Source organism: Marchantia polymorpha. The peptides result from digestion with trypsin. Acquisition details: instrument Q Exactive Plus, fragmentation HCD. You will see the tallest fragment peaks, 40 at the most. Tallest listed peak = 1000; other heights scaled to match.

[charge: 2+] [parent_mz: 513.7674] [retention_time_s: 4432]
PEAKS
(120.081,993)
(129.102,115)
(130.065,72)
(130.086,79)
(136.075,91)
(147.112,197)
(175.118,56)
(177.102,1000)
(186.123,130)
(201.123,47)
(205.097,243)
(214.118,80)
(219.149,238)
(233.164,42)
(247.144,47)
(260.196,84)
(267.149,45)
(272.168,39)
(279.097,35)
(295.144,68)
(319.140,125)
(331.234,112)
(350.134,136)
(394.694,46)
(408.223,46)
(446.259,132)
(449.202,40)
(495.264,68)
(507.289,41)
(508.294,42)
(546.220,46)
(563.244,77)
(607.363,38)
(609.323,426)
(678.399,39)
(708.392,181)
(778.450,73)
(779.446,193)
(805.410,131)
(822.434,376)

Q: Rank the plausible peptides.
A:
1. GFNVYDAIK: 0.99

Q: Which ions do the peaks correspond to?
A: y1+ 147.112, y2+ 260.196, y3+ 331.234, y4+ 446.259, y5+ 609.323, y6+ 708.392, y7+ 822.434, b2+ 205.097, b3+ 319.140, y1-H2O+ 129.102, y1-NH3+ 130.086, y7-NH3+ 805.410, a2+ 177.102, internal NV-CO 186.123, internal NV 214.118, internal YD 279.097, internal YDA 350.134, internal VYDA 449.202, immonium F 120.081, immonium Y 136.075

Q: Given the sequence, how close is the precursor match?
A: That is an error of +2.0 ppm, since the calculated m/z is 513.7664.

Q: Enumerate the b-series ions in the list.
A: b2 and b3.